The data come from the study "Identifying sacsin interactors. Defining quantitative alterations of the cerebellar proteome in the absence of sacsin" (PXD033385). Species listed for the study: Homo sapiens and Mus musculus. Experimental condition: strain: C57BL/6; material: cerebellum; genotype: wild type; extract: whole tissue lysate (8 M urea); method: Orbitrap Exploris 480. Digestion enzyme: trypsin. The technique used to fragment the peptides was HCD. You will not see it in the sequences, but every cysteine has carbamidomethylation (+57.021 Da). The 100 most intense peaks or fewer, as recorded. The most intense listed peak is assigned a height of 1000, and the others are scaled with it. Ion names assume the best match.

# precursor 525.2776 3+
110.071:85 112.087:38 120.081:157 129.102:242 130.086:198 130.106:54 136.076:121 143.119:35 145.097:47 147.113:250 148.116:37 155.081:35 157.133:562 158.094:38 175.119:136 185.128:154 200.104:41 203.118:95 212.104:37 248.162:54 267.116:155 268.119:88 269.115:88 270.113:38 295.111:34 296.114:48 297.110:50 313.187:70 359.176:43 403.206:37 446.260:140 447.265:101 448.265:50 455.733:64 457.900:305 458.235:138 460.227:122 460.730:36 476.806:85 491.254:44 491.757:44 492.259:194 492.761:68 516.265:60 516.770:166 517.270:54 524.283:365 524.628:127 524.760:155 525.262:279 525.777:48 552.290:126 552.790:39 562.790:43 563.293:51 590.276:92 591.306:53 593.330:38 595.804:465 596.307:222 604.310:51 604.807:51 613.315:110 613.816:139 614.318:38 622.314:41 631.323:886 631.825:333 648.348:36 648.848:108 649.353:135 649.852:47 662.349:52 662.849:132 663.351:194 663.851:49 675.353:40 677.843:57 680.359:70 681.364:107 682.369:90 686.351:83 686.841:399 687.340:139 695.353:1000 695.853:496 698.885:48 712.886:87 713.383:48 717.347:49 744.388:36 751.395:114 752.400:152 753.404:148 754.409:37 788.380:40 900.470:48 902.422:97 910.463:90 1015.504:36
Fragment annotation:
- imm(R-NH3), 112.087
- a2+, 157.133
- y1-NH3+, 158.094
- y1+, 175.119
- b2+, 185.128
- int QA, 200.104
- b3+, 313.187
- y5-NH3++, 359.176
- y6++, 403.206
- y7++, 460.227
- y7++ M+1, 460.730
- y8++, 516.770
- y8++ M+1, 517.270
- y9++, 552.290
- y9++ M+1, 552.790
- y10++, 595.804
- y10++ M+1, 596.307
- y11-H2O++, 622.314
- y11++, 631.323
- y11++ M+1, 631.825
- y12-H2O++, 686.351
- y12-NH3++, 686.841
- y12-NH3++ M+1, 687.340
- y12++, 695.353
- y12++ M+1, 695.853
- y5-NH3+, 717.347
- b8-NH3+, 752.400
- b8-NH3+ M+1, 753.404
- b8-NH3+ M+2, 754.409
- y6-NH3+, 788.380
- y7-NH3+, 902.422
- y8-NH3+, 1015.504
Sequence: ALQASALNAW[Dioxidation]RGQR
Estimated confidence: 0.85
Other contenders: other (prob. 0.15)
Mods: dioxidation on W10; Monoisotopic mass: 1572.8121 Da; Explained intensity: 49%; Bond coverage: 8 of 13; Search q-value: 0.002